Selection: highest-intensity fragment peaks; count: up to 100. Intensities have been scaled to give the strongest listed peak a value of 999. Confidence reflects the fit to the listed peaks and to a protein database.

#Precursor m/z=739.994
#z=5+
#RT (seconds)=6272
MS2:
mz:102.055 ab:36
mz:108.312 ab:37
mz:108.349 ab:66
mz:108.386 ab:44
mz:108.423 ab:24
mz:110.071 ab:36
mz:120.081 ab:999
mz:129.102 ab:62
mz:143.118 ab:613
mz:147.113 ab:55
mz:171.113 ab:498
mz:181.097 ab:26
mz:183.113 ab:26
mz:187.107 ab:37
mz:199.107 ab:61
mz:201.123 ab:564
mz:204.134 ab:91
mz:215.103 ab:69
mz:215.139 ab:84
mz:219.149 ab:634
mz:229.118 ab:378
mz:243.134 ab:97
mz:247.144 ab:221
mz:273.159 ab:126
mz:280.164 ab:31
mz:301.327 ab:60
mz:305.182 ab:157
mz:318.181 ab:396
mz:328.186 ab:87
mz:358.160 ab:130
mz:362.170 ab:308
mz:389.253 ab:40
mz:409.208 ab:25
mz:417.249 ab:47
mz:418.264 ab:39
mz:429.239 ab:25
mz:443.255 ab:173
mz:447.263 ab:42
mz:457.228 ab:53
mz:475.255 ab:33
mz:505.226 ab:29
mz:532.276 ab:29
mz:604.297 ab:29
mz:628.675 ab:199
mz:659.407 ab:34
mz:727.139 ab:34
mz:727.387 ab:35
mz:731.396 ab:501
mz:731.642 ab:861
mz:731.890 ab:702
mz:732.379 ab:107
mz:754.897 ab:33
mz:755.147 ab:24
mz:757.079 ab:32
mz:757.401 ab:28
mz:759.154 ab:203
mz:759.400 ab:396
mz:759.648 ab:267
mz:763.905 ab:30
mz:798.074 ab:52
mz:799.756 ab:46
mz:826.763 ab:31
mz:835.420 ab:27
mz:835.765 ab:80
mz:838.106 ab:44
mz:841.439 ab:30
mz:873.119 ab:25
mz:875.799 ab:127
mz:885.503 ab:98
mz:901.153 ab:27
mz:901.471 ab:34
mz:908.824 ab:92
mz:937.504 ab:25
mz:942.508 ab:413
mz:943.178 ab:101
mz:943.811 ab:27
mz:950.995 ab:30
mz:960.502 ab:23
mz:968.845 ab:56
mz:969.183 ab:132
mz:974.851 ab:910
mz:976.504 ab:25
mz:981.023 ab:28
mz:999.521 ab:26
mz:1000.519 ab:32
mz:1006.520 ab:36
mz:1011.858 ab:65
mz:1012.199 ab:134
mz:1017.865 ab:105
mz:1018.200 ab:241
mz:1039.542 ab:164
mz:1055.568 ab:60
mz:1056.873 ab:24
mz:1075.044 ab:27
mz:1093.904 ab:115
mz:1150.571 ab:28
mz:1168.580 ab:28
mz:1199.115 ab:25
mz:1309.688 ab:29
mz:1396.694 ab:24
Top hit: AVFVDLEPTVIDEIRN(+0.98)GPYRQLFHPEQLITGK, highly likely
Theoretical neutral mass: 3694.9359 Da
Cleavages seen: 17 of 31
From protein: Tubulin alpha-4A chain (Tuba4a, P68368)
Residues: 65-96
Protein's organism: Mus musculus
Measured neutral mass: 3694.934 Da
Order taken from the database: A1-V2, P8-T9, E13-N16, G17-H24, P25-E26, Q27-L28
Labelled peaks:
mz,ion
120.08,F immonium
974.85,y25+++
219.15,int VF-CO
143.12,a2+
201.12,y4-NH3++
171.11,b2+
942.51,y16++
318.18,b3+
229.12,int DL
362.17,int FVD
1018.20,y26+++ iso1
247.14,int VF
628.68,y16+++
443.26,y8++
305.18,y3+
358.16,int DLE
875.80,y22+++
1093.90,y28+++
1017.87,y26+++
885.50,y8+
243.13,int LE
908.82,y23+++
204.13,y2+
328.19,int VDL
215.14,int IT
215.10,int VD
129.10,y1-H2O+
199.11,int PT
1055.57,y27+++
147.11,y1+
457.23,int VDLE
417.25,b4+
799.76,y20+++
838.11,y21+++
389.25,a4+
418.26,y4+
187.11,y2-NH3+
102.06,E immonium
110.07,H immonium
659.41,y6+
475.26,int FVDL
532.28,b5+
181.10,int PT-H2O

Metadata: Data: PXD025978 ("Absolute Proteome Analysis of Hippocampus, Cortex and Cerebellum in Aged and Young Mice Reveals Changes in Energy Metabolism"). The biological material was derived from Mus musculus. Conditions of this sample: strain: C57BL/10J; extract: SDS lysate, MED FASP LysC and trypsin digest. Digest: trypsin. Run on Q Exactive HF, fragmented with HCD.